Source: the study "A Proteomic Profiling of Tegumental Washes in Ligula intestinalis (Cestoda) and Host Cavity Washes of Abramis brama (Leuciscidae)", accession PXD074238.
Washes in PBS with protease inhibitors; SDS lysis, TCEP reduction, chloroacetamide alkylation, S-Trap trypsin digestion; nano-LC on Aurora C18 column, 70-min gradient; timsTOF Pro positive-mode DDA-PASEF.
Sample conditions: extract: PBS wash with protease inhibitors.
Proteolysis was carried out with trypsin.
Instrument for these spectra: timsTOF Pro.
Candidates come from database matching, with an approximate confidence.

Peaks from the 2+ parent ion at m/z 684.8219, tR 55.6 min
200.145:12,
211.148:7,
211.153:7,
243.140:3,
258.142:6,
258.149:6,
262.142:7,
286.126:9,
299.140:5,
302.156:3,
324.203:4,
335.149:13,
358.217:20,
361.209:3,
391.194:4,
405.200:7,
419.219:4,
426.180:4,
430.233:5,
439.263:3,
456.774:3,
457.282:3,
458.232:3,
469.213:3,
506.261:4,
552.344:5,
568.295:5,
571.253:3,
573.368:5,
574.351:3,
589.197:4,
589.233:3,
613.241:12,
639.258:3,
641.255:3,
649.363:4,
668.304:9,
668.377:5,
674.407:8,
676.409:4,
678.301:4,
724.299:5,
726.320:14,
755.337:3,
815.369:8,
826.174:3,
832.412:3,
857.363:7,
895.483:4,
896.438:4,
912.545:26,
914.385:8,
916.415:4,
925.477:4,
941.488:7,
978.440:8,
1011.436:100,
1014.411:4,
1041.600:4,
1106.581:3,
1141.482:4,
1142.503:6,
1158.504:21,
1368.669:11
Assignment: PLFPGMLYDC(cam)R
ID confidence: 99%
Modifications: carbamidomethylation on C10
Theoretical neutral mass: 1367.6366 Da
Cleavages seen: 7 of 10
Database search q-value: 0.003
Precursor neutral mass: 1367.629 Da
Order not shown by the fragments: P1-L2, Y8-D9, C10-R11
Peaks accounted for:
200.145:12 n/a,
211.148:7 n/a,
211.153:7 n/a,
243.140:3 n/a,
258.142:6 n/a,
258.149:6 n/a,
262.142:7 n/a,
286.126:9 n/a,
299.140:5 n/a,
302.156:3 n/a,
324.203:4 n/a,
335.149:13 y2+,
358.217:20 b3+,
361.209:3 n/a,
391.194:4 n/a,
405.200:7 n/a,
419.219:4 n/a,
426.180:4 n/a,
430.233:5 n/a,
439.263:3 n/a,
456.774:3 n/a,
457.282:3 n/a,
458.232:3 n/a,
469.213:3 n/a,
506.261:4 n/a,
552.344:5 n/a,
568.295:5 n/a,
571.253:3 n/a,
573.368:5 n/a,
574.351:3 n/a,
589.197:4 n/a,
589.233:3 n/a,
613.241:12 y4+,
639.258:3 n/a,
641.255:3 n/a,
649.363:4 n/a,
668.304:9 n/a,
668.377:5 n/a,
674.407:8 n/a,
676.409:4 n/a,
678.301:4 n/a,
724.299:5 n/a,
726.320:14 y5+,
755.337:3 n/a,
815.369:8 n/a,
826.174:3 n/a,
832.412:3 n/a,
857.363:7 y6+,
895.483:4 n/a,
896.438:4 n/a,
912.545:26 n/a,
914.385:8 y7+,
916.415:4 n/a,
925.477:4 n/a,
941.488:7 n/a,
978.440:8 n/a,
1011.436:100 y8+,
1014.411:4 n/a,
1041.600:4 n/a,
1106.581:3 n/a,
1141.482:4 y9-NH3+,
1142.503:6 n/a,
1158.504:21 y9+,
1368.669:11 n/a